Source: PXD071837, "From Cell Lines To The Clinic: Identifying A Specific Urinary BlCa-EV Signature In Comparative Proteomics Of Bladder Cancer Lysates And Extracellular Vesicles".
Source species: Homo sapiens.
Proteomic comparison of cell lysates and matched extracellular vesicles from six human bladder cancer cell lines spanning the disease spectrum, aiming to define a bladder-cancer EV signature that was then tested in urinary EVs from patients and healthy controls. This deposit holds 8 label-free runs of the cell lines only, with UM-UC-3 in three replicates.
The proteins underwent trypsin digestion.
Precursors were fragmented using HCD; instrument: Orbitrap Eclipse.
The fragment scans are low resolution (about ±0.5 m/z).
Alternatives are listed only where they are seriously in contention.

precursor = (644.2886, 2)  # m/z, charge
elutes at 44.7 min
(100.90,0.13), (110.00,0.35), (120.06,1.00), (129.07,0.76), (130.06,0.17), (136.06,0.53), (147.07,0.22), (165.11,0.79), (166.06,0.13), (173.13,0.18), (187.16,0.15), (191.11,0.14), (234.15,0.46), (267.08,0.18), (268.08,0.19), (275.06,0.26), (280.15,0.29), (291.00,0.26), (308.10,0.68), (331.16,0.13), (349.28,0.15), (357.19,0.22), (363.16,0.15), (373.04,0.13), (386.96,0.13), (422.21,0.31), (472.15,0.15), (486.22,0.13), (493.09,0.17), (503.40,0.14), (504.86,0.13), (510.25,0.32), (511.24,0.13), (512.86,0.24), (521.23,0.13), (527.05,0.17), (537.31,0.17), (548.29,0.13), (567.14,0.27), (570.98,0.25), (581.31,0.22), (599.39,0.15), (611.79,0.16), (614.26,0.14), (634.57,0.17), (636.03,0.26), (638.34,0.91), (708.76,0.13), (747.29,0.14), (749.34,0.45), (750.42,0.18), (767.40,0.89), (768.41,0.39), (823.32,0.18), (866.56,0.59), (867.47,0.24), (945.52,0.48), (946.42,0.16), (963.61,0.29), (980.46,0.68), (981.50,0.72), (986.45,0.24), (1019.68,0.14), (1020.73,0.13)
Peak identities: 638.34 is y6 | 767.40 is y7 | 129.07 is y1-H2O | 980.46 is y9 | 308.10 is b2 | 866.56 is y8 | 234.15 is y2 | 768.41 is y7 isotope | 510.25 is y4 | 422.21 is b3 | 280.15 is a2 | 570.98 is y10^2+ | 867.47 is y8 isotope | 147.07 is y1 | 581.31 is y5 | 363.16 is y3 | 521.23 is b4 | 511.24 is y4 isotope
Peptide: FC[+57.0215]NVEGAFESK
Reliability: very high, 99%
Runners-up: none in contention
Mods: carbamidomethylation on C2
Molecular formula: C56H82N14O19S
Matched intensity: 41%
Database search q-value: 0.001
Protein: Isoform LCRMP-4 of Dihydropyrimidinase-related protein 3 (DPYSL3, Q14195-2)
Residues: 38-48
Taxon: Homo sapiens
Neutral mass: 1286.563 Da
Specificity: one end was not made by the enzyme